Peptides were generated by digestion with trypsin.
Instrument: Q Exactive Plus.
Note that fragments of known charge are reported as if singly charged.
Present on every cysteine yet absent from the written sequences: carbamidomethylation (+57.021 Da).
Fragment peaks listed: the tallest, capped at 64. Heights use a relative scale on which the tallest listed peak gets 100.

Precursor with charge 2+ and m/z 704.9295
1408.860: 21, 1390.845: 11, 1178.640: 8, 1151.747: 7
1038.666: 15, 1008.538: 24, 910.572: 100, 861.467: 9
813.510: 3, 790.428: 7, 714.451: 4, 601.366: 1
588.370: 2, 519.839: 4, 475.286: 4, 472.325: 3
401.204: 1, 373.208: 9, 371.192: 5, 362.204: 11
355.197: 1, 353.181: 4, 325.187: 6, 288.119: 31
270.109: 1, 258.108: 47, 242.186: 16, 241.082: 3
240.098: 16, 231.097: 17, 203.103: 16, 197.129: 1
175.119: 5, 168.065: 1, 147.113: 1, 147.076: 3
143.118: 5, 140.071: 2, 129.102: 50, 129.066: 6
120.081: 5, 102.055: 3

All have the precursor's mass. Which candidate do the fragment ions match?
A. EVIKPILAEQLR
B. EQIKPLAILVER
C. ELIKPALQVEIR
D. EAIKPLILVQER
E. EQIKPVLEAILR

E, which is EQIKPVLEAILR. b and y ion matches: 1 for A, 8 for B, 1 for C, 1 for D and 10 for E.

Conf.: 99%
Identified fragments: 175.119 -> y1 | 472.325 -> y4 | 601.366 -> y5 | 714.451 -> y6 | 910.572 -> y8 | 1038.666 -> y9 | 519.839 -> y9^2 | 1151.747 -> y10 | 258.108 -> b2 | 371.192 -> b3 | 240.098 -> b2-H2O | 241.082 -> b2-NH3 | 353.181 -> b3-H2O | 102.055 -> a1 | 1408.860 -> p | 197.129 -> PV internal | 242.186 -> IK internal